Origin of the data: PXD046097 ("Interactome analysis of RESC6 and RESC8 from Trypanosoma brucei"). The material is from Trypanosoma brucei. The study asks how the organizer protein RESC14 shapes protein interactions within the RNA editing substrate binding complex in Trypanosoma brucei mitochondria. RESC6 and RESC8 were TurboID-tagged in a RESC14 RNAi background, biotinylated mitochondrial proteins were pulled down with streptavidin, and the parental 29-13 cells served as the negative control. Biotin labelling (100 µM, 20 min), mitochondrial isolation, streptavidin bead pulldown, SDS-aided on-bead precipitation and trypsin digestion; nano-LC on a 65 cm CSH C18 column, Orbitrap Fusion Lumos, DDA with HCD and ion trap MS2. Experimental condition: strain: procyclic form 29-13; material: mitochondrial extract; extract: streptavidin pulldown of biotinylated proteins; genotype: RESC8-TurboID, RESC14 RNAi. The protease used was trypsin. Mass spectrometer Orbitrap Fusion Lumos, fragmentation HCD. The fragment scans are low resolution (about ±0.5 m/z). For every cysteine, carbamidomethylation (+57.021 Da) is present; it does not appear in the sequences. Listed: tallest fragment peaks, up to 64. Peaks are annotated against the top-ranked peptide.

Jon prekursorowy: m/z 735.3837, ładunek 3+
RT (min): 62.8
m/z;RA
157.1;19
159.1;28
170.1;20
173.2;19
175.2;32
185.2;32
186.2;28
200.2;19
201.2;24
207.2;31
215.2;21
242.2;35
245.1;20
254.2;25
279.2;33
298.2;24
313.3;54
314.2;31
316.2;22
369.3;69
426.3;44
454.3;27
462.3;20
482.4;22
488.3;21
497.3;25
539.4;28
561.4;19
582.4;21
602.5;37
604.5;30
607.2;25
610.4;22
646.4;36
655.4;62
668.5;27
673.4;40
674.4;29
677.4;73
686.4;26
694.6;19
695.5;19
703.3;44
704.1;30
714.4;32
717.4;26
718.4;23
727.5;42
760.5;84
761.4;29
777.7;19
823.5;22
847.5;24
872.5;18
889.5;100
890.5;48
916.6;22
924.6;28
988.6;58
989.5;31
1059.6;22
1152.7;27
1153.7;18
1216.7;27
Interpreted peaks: 175.2 [y1 +R] | 488.3 [y4 +AIE] | 602.5 [y5 +N] | 673.4 [y6 +A] | 760.5 [y7 +S] | 889.5 [y8 +E] | 988.6 [y9 +V] | 1059.6 [y10 +A] | 242.2 [b2 +LQ] | 313.3 [b3 +A] | 426.3 [b4 +L] | 539.4 [b5 +I] | 610.4 [b6 +A] | 1216.7 [b11] | 655.4 [y6-H2O] | 872.5 [y8-NH3] | 157.1 [y1-H2O or b3++] | 761.4 [y7 13C] | 890.5 [y8 13C] | 989.5 [y9 13C]
Ranked matches:
- LQALIAQYDEAVESANAIER, 99%
Modified residues: none | Calculated mass: 2203.1121 Da | Precursor mass error: +7.8 ppm | Share of listed intensity explained: 40% | Cleavages seen: 13 of 19 | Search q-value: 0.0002 | Source protein: Dynein heavy chain, putative (Tb11.02.0760, Q386I6) | Location: 3389-3408 | Residues whose order the peaks leave open: L1-Q2, Q7-E10, A17-E19